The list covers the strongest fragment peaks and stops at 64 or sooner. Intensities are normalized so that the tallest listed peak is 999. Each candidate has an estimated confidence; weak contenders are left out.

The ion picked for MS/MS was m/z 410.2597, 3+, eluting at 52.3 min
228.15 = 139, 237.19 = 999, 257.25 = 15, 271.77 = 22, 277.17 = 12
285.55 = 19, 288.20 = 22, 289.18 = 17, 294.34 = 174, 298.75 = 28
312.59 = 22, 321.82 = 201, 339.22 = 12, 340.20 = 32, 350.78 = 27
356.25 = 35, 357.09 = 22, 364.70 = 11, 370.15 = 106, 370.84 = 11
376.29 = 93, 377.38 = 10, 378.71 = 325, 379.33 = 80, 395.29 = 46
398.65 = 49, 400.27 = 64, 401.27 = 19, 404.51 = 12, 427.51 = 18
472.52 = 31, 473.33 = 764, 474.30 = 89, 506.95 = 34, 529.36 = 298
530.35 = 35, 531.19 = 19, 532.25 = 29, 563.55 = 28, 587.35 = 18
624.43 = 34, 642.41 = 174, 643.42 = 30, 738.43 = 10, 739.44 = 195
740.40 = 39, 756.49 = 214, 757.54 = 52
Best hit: (tmt)-AVELNPK(tmt)
Probability: 0.80
Not ruled out: (tmt)-NELGLPK(tmt) (prob. 0.15)
The evidence is split between these peptides.
Measured neutral mass: 1227.757 Da
Explained peaks for the first candidate:
228.15 = 139 <?>, 237.19 = 999 <y2++>, 257.25 = 15 <?>, 271.77 = 22 <?>, 277.17 = 12 <?>
285.55 = 19 <?>, 288.20 = 22 <?>, 289.18 = 17 <?>, 294.34 = 174 <y3++>, 298.75 = 28 <?>
312.59 = 22 <?>, 321.82 = 201 <b4++>, 339.22 = 12 <?>, 340.20 = 32 <?>, 350.78 = 27 <y4++>
356.25 = 35 <?>, 357.09 = 22 <?>, 364.70 = 11 <?>, 370.15 = 106 <?>, 370.84 = 11 <?>
376.29 = 93 <y1>, 377.38 = 10 <y1 isotope>, 378.71 = 325 <b5++>, 379.33 = 80 <?>, 395.29 = 46 <?>
398.65 = 49 <?>, 400.27 = 64 <b2>, 401.27 = 19 <b2 isotope>, 404.51 = 12 <?>, 427.51 = 18 <?>
472.52 = 31 <?>, 473.33 = 764 <y2>, 474.30 = 89 <y2 isotope>, 506.95 = 34 <?>, 529.36 = 298 <b3>
530.35 = 35 <b3 isotope>, 531.19 = 19 <?>, 532.25 = 29 <?>, 563.55 = 28 <?>, 587.35 = 18 <?>
624.43 = 34 <b4-H2O>, 642.41 = 174 <b4>, 643.42 = 30 <b4 isotope>, 738.43 = 10 <?>, 739.44 = 195 <b5-NH3>
740.40 = 39 <b5-NH3 isotope>, 756.49 = 214 <b5>, 757.54 = 52 <b5 isotope>

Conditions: The sample was sourced from Homo sapiens. Sample conditions: fraction: 5. Cleaved with trypsin. Acquisition details: instrument Orbitrap Fusion Lumos, fragmentation CID. Fragment tolerance: 0.5 m/z.